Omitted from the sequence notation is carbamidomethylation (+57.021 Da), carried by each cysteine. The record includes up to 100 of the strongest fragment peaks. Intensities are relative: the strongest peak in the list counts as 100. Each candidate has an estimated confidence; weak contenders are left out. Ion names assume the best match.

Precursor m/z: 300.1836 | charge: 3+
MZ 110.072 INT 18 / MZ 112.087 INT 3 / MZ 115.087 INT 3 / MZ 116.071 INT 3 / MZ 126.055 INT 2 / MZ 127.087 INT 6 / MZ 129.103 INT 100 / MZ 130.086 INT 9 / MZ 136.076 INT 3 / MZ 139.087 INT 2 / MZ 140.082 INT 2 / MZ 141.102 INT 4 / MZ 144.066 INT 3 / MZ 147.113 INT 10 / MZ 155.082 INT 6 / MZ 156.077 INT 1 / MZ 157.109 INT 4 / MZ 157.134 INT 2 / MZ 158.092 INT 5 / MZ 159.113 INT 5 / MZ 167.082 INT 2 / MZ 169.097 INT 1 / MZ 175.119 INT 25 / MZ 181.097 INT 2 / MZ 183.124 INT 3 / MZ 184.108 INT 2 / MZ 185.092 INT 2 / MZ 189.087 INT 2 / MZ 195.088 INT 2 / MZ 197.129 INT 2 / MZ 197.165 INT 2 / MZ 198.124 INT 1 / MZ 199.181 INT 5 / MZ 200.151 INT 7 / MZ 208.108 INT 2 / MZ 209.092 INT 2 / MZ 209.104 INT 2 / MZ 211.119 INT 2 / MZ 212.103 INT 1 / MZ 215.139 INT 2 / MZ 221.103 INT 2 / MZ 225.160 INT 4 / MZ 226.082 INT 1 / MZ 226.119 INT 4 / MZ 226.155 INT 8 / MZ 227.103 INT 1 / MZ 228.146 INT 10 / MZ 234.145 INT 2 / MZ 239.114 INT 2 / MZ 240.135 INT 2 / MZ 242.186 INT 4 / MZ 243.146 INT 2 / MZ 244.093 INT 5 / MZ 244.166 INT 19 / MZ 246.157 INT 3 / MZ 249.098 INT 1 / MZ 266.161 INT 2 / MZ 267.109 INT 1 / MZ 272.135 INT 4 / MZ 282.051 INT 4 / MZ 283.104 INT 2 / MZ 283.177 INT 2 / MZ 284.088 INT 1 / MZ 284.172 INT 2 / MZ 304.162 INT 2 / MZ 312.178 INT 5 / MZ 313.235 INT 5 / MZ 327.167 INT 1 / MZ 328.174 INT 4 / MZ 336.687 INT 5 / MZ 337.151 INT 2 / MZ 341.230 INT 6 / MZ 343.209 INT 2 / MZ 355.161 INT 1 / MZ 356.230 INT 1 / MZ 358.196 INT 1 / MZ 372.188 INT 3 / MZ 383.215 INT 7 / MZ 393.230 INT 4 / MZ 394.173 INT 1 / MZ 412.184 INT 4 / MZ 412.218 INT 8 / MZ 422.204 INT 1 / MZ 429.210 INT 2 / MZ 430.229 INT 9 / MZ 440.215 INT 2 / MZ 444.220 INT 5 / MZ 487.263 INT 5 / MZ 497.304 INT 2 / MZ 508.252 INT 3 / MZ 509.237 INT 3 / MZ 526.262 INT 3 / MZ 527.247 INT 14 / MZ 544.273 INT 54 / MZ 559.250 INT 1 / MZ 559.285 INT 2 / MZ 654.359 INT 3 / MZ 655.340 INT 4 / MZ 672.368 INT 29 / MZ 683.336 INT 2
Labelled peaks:
y1: 147.113
y2: 244.166
y4: 430.229
y5: 544.273
y6: 672.368
y6(2+): 336.687
y7(2+): 393.230
y1-18: 129.103
y1-17: 130.086
y3-18: 283.177
y4-18: 412.218
y5-18: 526.262
y5-17: 527.247
y6-18: 654.359
y6-17: 655.340
y6-17(2+): 328.174
b4-18(2+): 226.155
a2: 199.181
int(LKN): 356.230
int(KNE): 372.188
int(KNEG): 429.210
Proposed peptides:
  ILKNEGPK (0.99)
Calculated monoisotopic mass: 897.5284 Da
Precursor mass error: +0.7 ppm
Intensity explained: 54%
Bond coverage: 6 of 7
Protein match: Tricarboxylate transport protein, mitochondrial (Slc25a1, Q8JZU2)
Location: 266-273
Order taken from the database: E5-G6

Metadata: Sample source (organism): Mus musculus. Experimental condition: strain: C57BL/6J; material: isolated lung alveolar type 2 cells; genotype: Sftpc I73T knock-in with Emc3 deletion in AT2 cells (I73T/CreERT;Emc3 flox/flox). The peptides result from digestion with trypsin. Mass spectrometer: Q Exactive HF. Fragmentation method: HCD.